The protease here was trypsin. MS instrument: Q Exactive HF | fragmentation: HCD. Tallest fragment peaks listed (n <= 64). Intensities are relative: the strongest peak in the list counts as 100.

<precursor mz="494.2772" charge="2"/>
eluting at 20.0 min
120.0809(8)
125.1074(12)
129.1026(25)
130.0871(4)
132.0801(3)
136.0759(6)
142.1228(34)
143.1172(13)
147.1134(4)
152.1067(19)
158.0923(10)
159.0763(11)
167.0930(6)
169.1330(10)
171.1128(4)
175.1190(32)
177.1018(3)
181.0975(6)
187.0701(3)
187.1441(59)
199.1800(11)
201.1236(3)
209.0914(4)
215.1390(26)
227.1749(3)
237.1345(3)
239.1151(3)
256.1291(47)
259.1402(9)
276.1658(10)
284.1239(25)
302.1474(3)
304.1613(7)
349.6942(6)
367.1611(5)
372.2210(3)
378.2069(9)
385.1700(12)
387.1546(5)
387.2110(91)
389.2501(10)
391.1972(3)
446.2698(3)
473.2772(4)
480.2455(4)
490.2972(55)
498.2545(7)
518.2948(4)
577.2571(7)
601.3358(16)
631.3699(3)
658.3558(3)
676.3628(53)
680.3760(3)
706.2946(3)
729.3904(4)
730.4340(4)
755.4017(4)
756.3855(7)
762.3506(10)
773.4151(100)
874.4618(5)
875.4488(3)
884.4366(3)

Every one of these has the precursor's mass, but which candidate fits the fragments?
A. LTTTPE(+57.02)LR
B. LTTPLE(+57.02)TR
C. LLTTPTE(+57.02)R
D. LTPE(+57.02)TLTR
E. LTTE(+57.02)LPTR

D, namely LTPE(+57.02)TLTR. Per candidate, the matched b and y ions number 5 for A, 6 for B, 3 for C, 10 for D and 6 for E.

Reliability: high, 90%
Ion assignments:
158.09 y1-NH3
175.12 y1
187.14 a2
215.14 b2
256.13 internal-PE(+57.02)-CO
259.14 y2-NH3
276.17 y2
284.12 internal-PE(+57.02)
367.16 internal-TPE(+57.02)-H2O
372.22 y3-NH3
378.21 y6-H2O++
385.17 internal-TPE(+57.02)
387.21 y6++
389.25 y3
480.25 b4-H2O
490.30 y4
498.25 b4
658.36 y5-H2O
676.36 y5
755.40 y6-H2O
756.39 y6-NH3
773.42 y6
874.46 y7